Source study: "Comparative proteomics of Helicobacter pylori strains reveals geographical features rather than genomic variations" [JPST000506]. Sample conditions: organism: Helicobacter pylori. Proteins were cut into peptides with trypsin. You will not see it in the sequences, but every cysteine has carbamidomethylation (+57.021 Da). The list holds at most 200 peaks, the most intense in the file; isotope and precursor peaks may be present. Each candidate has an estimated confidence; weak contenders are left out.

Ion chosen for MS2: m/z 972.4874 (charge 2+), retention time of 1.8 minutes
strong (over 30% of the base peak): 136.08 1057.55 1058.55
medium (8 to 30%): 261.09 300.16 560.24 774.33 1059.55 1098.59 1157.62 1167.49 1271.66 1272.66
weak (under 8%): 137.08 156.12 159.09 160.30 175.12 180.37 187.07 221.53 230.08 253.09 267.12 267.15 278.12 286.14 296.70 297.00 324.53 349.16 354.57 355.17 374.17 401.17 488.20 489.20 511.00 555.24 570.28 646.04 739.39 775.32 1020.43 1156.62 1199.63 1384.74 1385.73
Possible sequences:
1) GEIMEIDVPFGSIFAYR, 0.90
Molecular formula: C90H134N20O26S | Backbone bonds with an ion: 7 of 16 | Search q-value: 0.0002 | Order taken from the database: G1-E2, M4-E5, P9-Y16
Fragment annotation:
175.12  y1
1057.55  y9
1156.62  y10
1271.66  y11
187.07  b2
300.16  b3
560.24  b5
261.09  internal ME
374.17  internal EIM
489.20  internal MEID
136.08  imm. Y
137.08  imm. Y M+1
1058.55  y9 M+1
1059.55  y9 M+2
1157.62  y10 M+1
1272.66  y11 M+1